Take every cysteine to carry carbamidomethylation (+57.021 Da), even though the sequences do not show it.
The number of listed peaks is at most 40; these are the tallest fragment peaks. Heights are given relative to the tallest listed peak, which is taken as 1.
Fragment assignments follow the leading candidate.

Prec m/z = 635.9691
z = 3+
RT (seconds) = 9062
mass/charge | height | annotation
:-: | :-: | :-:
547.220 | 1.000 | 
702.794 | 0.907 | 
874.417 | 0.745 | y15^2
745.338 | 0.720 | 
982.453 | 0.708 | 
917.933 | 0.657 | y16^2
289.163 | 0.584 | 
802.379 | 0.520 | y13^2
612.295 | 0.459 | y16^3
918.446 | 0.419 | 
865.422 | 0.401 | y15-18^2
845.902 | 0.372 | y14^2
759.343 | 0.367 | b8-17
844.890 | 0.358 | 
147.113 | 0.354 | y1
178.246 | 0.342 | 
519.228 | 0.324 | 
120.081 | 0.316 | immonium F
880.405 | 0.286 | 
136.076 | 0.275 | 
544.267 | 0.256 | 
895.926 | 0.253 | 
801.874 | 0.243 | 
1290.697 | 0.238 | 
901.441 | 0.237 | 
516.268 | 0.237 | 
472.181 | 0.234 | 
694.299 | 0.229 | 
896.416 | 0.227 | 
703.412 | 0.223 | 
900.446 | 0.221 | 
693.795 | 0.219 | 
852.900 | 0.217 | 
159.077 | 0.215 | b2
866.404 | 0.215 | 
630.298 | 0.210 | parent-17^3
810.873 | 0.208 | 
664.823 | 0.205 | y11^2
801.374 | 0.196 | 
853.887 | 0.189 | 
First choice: ASGSFQPTEFLSNLLEK, carrying a calcium ion in place of two protons (+37.947 Da) at an undetermined site
ID confidence: 0.40
Other candidates: n/a

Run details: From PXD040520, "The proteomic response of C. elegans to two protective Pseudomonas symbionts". Sample origin: Caenorhabditis elegans. Conditions of this sample: material: whole body; genotype: wild type; treatment: Escherichia coli OP50 (control); time: 12 h post L4 (young adult); medium: peptone-free medium plates. Digestion of the proteins employed trypsin. MS2 spectra: HCD, acquired on Orbitrap Fusion Lumos.